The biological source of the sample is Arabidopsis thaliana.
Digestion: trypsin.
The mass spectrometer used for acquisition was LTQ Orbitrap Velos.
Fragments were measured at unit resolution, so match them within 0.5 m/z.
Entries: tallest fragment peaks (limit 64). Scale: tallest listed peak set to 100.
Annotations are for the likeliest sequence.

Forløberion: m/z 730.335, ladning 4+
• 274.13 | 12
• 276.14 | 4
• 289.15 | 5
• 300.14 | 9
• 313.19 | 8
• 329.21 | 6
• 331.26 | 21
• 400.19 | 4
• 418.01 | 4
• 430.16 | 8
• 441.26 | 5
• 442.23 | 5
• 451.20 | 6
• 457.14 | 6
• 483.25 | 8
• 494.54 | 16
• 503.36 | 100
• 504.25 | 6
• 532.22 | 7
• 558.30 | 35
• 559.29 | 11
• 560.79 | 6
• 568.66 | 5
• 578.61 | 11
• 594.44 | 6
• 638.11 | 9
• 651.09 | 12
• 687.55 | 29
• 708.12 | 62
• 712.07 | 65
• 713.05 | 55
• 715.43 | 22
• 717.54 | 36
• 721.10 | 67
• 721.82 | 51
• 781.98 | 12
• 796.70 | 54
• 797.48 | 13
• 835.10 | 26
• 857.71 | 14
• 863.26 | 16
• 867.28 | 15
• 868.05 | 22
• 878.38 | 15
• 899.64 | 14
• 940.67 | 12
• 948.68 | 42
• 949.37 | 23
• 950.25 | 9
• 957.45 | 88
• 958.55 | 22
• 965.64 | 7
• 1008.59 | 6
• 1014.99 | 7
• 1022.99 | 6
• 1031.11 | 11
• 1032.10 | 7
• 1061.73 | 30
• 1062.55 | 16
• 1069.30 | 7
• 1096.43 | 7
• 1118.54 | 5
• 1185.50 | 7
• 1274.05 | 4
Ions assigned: y3 331.26, y5 558.30, y10^2 560.79, y15^2 867.28, y15^3 578.61, y18^2 1061.73, y18^3 708.12, y20^3 796.70, y22^3 878.38, b4 418.01, b5 532.22, b10 1185.50, b16^2 957.45, b17^2 1031.11, y3-H2O 313.19, y4-H2O 441.26, b4-H2O 400.19, b6-H2O 651.09, y9^2 or b13^3 503.36, b16-H2O^2 or y16^2 948.68, y5+i 559.29
Putative IDs: {"N(+0.98)GNMNHKPQYPHSYEDFKGDVQPSK": 0.65, "NGNMN(+0.98)HKPQYPHSYEDFKGDVQPSK": 0.15, "NGN(+0.98)MNHKPQYPHSYEDFKGDVQPSK": 0.10}
Precursor neutral mass: 2917.311 Da